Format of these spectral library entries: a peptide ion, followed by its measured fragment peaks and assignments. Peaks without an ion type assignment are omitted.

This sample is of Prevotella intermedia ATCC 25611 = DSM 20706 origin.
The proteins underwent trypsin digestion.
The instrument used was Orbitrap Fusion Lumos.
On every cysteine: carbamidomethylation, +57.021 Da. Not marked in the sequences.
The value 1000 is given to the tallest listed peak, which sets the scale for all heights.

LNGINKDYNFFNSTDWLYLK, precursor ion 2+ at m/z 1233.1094
```
ion 129.102: 393 "y1-H2O"
ion 130.086: 274 "y1-NH3"
ion 136.076: 362 "imm Y"
ion 147.112: 352 "y1"
ion 159.091: 562 "imm W"
ion 228.134: 352 "b2"
ion 243.145: 506 "int(NK)"
ion 260.197: 579 "y2"
ion 285.156: 1000 "b3"
ion 403.163: 271 "int(TDW)"
ion 415.200: 183 "int(DWL)"
ion 423.261: 596 "y3"
ion 512.285: 227 "b5"
ion 536.344: 541 "y4"
ion 722.421: 515 "y5"
ion 737.389: 188 "b7-H2O"
ion 755.404: 298 "b7"
ion 938.492: 237 "y7"
ion 939.502: 260 "y7 M+1"
ion 1025.522: 312 "y8"
ion 1032.510: 196 "b9"
ion 1139.564: 365 "y9"
ion 1179.577: 257 "b10"
ion 1286.646: 416 "y10"
ion 1433.708: 257 "y11"
ion 1547.750: 292 "y12"
ion 1548.757: 382 "y12 M+1"
ion 1710.816: 279 "y13"
```
Assignment confidence: 99%

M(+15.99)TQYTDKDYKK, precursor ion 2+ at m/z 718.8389
```
ion 101.071: 435 "imm Q"
ion 129.102: 971 "y1-H2O"
ion 130.086: 210 "y1-NH3"
ion 136.076: 149 "imm Y"
ion 147.112: 416 "y1"
ion 221.095: 147 "a2"
ion 249.090: 455 "b2"
ion 275.208: 246 "y2"
ion 292.165: 200 "int(YK)"
ion 377.148: 425 "b3"
ion 438.270: 453 "y3"
ion 553.298: 292 "y4"
ion 577.264: 195 "b5-CH4SO"
ion 586.288: 225 "y9-NH3++"
ion 681.390: 470 "y5"
ion 686.842: 917 "precursor-CH4SO++"
ion 709.830: 238 "precursor-H2O++"
ion 710.332: 276 "precursor-NH3++"
ion 796.424: 265 "y6"
ion 897.470: 479 "y7"
ion 999.405: 287 "b8"
ion 1060.529: 1000 "y8"
ion 1171.564: 251 "y9-NH3"
ion 1188.587: 434 "y9"
```
Assignment confidence: 99%

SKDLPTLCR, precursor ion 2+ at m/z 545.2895
```
ion 84.081: 99 "imm K-NH3"
ion 86.097: 147 "imm L/I"
ion 175.120: 90 "y1"
ion 198.125: 48 "b2-H2O"
ion 199.109: 93 "b2-NH3"
ion 216.136: 194 "b2"
ion 313.152: 96 "b3-H2O"
ion 318.124: 40 "y2-NH3"
ion 323.673: 49 "y5++"
ion 331.163: 246 "b3"
ion 416.252: 68 "a4"
ion 444.247: 116 "b4"
ion 549.282: 60 "y4"
ion 629.308: 39 "y5-NH3"
ion 646.338: 1000 "y5"
ion 759.423: 320 "y6"
ion 874.450: 603 "y7"
```
Assignment confidence: 99%